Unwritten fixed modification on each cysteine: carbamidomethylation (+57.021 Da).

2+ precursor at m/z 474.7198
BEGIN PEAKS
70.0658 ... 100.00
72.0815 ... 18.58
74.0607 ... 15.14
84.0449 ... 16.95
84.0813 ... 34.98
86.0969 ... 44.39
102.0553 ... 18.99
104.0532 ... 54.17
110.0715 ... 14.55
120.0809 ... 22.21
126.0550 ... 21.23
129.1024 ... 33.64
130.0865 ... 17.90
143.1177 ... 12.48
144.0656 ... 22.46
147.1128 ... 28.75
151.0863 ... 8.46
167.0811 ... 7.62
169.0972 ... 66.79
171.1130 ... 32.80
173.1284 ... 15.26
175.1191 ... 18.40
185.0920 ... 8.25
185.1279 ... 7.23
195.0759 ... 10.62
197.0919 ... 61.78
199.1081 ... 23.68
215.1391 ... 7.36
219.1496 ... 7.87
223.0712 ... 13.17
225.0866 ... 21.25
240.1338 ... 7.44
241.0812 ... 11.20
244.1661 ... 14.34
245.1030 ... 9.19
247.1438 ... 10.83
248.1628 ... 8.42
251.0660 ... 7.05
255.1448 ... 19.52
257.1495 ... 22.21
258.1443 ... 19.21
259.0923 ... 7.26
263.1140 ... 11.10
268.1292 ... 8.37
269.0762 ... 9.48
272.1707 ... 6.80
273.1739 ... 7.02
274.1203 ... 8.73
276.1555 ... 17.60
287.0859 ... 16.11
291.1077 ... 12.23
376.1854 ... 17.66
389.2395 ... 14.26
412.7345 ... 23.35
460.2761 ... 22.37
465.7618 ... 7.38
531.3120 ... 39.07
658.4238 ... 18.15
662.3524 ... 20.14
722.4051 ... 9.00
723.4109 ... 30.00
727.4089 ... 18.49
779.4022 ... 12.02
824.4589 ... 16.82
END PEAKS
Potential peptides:
  [Acetyl]-EDMAALEK 85%
Chemical formula: C39H65N9O16S; Theoretical neutral mass: 947.4270 Da; Precursor error: -2.1 ppm; Share of listed intensity explained: 35%; Bonds covered: 6 of 7; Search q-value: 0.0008; Order taken from the database: E1-D2
Peak assignments: E-H2O immonium (84.0449), K-NH3 immonium (84.0813), L/I immonium (86.0969), E immonium (102.0553), M immonium (104.0532), y1-H2O (129.1024), y1-NH3 (130.0865), a1 (144.0656), y1 (147.1128), y2-H2O (258.1443), a2 (259.0923), b2-H2O (269.0762), internal MAA (274.1203), y2 (276.1555), b2 (287.0859), y3 (389.2395), y4 (460.2761), y5 (531.3120), y6 (662.3524)

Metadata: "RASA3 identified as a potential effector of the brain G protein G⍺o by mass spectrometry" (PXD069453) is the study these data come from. The sample was taken from Mus musculus. Conditions of this sample: material: whole brain lysate immunoprecipitate; treatment: control IgG IP; extract: gel plug in-gel tryptic digest. Enzyme used for proteolysis: trypsin. Acquisition instrument: Q Exactive Plus.